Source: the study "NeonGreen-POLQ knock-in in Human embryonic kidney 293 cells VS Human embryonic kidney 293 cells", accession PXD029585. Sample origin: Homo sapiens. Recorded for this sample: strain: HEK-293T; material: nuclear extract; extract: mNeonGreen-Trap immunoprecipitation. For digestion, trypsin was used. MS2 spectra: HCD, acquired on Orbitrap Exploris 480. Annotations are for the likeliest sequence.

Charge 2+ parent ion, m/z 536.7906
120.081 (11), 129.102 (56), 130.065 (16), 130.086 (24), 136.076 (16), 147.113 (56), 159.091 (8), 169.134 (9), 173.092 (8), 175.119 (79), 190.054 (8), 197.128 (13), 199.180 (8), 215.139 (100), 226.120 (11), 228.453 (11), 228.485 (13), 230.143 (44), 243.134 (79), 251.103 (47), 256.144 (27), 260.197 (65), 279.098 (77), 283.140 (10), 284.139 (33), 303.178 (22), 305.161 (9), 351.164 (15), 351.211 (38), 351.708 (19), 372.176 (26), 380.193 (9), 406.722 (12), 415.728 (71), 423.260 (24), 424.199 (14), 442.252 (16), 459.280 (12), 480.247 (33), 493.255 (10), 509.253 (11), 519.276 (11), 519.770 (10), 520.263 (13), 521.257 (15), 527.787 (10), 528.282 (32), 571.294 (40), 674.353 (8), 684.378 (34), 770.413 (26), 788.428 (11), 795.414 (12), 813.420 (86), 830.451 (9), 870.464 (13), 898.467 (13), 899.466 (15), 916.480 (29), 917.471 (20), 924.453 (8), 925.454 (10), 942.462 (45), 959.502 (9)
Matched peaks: y1+ +R (175.12); y2+ +Q (303.18); y3+ +R (459.28); y5++ +EI (351.21); y6+ +E (830.45); y6++ (415.73); b2+ +EL (243.13); b3+ +E (372.18); b6+ +EIR (770.41); b7+ +Q (898.47); y3-NH3+ (442.25); y5-NH3+ (684.38); y6-NH3+ (813.42); y6-H2O++ (406.72); a2+ (215.14); a7+ (870.46); prec-H2O++ (527.79); prec-NH3++ (528.28); b7+ iso1 (899.47)
Suggested sequence: ELEEIRQR [55%] or IEEELRQR [35%]
Neutral mass: 1071.567 Da